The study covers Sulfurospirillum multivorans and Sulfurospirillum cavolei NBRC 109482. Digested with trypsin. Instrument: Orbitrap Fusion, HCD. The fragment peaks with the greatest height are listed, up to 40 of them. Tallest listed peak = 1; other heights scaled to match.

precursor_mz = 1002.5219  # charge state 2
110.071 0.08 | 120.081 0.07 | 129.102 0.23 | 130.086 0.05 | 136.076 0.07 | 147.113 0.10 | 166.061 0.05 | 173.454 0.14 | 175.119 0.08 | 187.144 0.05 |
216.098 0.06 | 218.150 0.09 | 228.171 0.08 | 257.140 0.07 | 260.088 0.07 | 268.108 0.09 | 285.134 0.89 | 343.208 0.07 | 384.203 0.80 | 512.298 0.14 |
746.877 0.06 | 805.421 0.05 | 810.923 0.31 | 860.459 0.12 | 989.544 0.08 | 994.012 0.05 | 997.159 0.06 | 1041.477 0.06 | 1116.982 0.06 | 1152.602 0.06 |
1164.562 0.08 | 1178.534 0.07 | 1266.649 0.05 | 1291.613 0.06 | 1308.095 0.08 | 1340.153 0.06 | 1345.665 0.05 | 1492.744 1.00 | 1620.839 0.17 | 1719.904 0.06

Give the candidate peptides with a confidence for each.
FHVKPENYALAYVEAPR, 99%

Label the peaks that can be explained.
m/z 1492.744: y13
m/z 285.134: b2
m/z 384.203: b3
m/z 810.923: y14^2+
m/z 1620.839: y14
m/z 512.298: b4
m/z 860.459: y15^2+
m/z 175.119: y1
m/z 989.544: y9
m/z 228.171: int VK
m/z 110.071: imm H
m/z 136.076: imm Y
m/z 120.081: imm F
m/z 257.140: a2
m/z 343.208: y3
m/z 746.877: y13^2+
m/z 1152.602: y10
m/z 1719.904: y15
m/z 994.012: p-NH3^2+
m/z 1266.649: y11
m/z 805.421: y7
Likely co-fragmented peptide: EAKPHNSESALPEVNILHTTYDDLDAK (3+, m/z 1003.16): y1 147.113, y2 218.150, y9 1041.477, b11 1164.562, y10 1178.534, y11 1291.613